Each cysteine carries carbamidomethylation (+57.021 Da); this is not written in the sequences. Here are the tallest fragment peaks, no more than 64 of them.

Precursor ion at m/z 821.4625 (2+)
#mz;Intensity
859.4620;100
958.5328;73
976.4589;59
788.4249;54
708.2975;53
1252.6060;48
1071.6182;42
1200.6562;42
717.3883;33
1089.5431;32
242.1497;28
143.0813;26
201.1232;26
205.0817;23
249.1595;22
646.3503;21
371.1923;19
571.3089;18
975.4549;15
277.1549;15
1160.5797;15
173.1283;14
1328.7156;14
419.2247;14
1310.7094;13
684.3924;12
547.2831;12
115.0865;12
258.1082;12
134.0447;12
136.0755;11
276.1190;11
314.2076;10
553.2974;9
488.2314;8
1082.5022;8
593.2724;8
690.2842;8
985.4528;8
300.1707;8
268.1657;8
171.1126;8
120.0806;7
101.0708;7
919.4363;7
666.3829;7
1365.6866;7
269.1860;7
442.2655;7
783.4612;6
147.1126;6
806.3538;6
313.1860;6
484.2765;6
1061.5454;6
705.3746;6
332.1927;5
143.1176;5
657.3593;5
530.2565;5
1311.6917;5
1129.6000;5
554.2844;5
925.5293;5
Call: SLLQELVAAAVQSGQK - near certain
Modifications: none; Precursor mass error: +0.4 ppm; Intensity explained: 60%; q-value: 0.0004; Neutral mass: 1640.910 Da; Order not shown by the fragments: S1-L2, G14-Q15
Ion assignments: 147.11 y1 | 332.19 y3 | 419.22 y4 | 547.28 y5 | 646.35 y6 | 717.39 y7 | 788.42 y8 | 859.46 y9 | 958.53 y10 | 1071.62 y11 | 1200.66 y12 | 1328.72 y13 | 201.12 b2 | 314.21 b3 | 442.27 b4 | 571.31 b5 | 684.39 b6 | 783.46 b7 | 925.53 b9 | 530.26 y5-NH3 | 1311.69 y13-NH3 | 553.30 b5-H2O | 554.28 b5-NH3 | 666.38 b6-H2O | 173.13 a2 | 115.09 int AA-CO | 143.08 int AA | 143.12 int VA-CO | 171.11 int VA | 242.15 int LQ | 258.11 int QE | 313.19 int VAAA | 371.19 int LQE | 484.28 int LLQE | 101.07 immonium Q

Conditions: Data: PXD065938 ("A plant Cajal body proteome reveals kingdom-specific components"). Taxon: Nicotiana benthamiana. Conditions of this sample: material: leaf nuclear fractions and isolated Cajal bodies; extract: fluorescence-activated sorted nuclei and particles, crosslink reversed; method: label-free, Orbitrap Exploris 480, top20 HCD; pooled peak list. Proteolysis: trypsin. Note that fragments of known charge are reported as if singly charged.